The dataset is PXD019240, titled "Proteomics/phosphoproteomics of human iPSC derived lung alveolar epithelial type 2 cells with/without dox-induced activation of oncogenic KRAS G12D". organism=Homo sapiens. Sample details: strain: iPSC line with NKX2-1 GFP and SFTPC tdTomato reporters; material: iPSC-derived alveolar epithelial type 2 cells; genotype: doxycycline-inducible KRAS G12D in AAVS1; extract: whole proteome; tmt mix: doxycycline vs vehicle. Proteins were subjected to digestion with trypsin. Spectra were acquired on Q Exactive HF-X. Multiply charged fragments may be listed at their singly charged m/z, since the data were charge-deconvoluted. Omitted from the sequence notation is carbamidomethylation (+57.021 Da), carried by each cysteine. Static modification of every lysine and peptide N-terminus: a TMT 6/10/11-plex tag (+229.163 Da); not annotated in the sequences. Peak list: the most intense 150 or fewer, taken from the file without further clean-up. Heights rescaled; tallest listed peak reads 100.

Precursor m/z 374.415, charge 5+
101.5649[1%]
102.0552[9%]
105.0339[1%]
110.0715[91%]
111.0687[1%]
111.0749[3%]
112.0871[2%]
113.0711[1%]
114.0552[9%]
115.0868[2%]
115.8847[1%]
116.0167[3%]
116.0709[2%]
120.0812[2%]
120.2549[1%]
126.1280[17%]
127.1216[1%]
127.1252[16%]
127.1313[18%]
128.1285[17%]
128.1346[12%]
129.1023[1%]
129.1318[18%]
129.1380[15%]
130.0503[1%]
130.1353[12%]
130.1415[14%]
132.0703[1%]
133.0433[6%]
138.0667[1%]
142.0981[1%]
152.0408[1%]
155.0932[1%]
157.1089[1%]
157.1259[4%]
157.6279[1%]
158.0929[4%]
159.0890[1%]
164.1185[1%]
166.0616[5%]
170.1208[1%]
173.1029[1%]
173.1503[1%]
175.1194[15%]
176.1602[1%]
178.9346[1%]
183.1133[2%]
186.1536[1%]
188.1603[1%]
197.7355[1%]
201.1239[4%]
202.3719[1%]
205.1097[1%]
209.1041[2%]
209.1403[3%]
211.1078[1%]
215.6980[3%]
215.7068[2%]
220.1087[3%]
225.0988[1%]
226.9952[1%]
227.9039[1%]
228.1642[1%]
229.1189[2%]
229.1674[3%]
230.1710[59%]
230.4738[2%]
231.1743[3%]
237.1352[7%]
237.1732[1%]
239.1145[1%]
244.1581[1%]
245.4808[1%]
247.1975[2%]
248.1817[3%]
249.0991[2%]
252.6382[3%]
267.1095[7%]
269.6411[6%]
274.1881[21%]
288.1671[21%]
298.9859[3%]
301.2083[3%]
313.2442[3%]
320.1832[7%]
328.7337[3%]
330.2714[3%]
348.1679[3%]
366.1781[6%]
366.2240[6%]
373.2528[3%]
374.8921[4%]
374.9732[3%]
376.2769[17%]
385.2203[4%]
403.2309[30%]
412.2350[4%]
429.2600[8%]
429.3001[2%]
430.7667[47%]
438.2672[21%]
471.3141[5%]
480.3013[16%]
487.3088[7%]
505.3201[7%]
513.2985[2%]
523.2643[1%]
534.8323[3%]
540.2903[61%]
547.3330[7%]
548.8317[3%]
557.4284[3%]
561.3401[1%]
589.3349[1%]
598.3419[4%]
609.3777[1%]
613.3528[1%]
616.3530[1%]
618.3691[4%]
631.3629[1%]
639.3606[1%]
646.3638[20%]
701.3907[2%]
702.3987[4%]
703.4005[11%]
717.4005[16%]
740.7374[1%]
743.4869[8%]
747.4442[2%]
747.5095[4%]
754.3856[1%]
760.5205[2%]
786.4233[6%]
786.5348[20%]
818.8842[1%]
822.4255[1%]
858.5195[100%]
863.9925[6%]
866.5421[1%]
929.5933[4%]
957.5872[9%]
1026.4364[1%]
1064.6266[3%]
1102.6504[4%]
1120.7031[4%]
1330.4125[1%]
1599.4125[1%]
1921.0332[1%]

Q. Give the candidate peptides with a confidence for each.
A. {"AHHAACKEEK": "very high, 99%"}

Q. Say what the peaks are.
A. y(1) (376.2769); y(2) (505.3201); b(1) (301.2083); b(2) (438.2672); b(3)²⁺ (288.1671); b(4) (646.3638); b(5) (717.4005); b(7)³⁺ (412.2350); y(2)-H2O (487.3088); y(2)-H2O²⁺ (244.1581); y(3)-H2O (616.3530); a(3) (547.3330); a(4) (618.3691); internal ACK (589.3349); E immonium (102.0552); H immonium (110.0715); C(cam) immonium (133.0433); intact tag (230.1710); tag reporter (126.1280); tag reporter (127.1216); tag reporter (127.1252); tag reporter (127.1313); tag reporter (128.1285); tag reporter (128.1346); tag reporter (129.1318); tag reporter (129.1380); tag reporter (130.1353); tag reporter (130.1415); H immonium 13C (111.0749); intact tag 13C (231.1743)

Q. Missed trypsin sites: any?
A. The peptide has 1, after K7.

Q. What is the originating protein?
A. Protein kinase C and casein kinase substrate in neurons protein 2 (PACSIN2, Q9UNF0), residues 158 to 167.

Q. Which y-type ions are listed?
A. y1 and y2.

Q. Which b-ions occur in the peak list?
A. b1, b2, b3, b4, b5 and b7.